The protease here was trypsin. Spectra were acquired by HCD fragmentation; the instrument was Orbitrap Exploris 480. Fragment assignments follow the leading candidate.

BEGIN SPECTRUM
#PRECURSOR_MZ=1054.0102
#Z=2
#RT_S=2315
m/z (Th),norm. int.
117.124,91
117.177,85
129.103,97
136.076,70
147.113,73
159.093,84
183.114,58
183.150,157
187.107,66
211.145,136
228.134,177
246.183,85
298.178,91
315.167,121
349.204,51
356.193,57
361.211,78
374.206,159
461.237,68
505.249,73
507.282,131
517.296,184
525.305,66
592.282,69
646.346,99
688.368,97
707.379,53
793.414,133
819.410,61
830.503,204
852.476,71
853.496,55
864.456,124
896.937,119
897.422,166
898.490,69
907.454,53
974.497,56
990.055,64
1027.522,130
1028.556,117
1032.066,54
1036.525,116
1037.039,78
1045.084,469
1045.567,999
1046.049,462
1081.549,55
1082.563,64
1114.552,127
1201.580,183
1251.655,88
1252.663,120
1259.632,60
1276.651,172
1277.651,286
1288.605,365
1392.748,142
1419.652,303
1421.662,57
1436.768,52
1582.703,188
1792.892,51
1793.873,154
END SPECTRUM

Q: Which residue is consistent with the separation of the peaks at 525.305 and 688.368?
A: The interval measures 163.063 and matches tyrosine (Y), residue mass 163.063.

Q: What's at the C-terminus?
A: Lysine, written K.

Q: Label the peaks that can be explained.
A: 1288.605 is y12+ | 1419.652 is y13+ | 1582.703 is y14+ | 517.296 is y5+ | 1201.580 is y11+ | 228.134 is b3+ | 374.206 is int(PLY) | 793.414 is y7+ | 1027.522 is y9+ | 1114.552 is y10+ | 864.456 is y8+ | 315.167 is b4+ | 896.937 is y16++ | 646.346 is y6+ | 688.368 is b7+ | 129.103 is y1-H2O+ | 298.178 is int(SPL) | 246.183 is y2+ | 361.211 is y3+ | 147.113 is y1+ | 505.249 is int(PLYM) | 136.076 is imm Y | 592.282 is y11-H2O++ | 525.305 is b6+ | 819.410 is b8+

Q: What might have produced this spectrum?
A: GAVSPLYMSSSYAFEGVDVK
Conf.: secure, 99%

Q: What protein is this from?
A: Cys/Met metabolism pyridoxal-phosphate-dependent protein (Celly_3145, F0RE07, Cellulophaga lytica), residues 25 to 44.

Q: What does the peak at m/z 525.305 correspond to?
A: The annotation at m/z 525.305 is b6+, which stands for the first 6 residues (GAVSPL), charge 1+.

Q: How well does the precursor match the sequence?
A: The mass error is +3.7 ppm, as the calculated m/z is 1054.0063.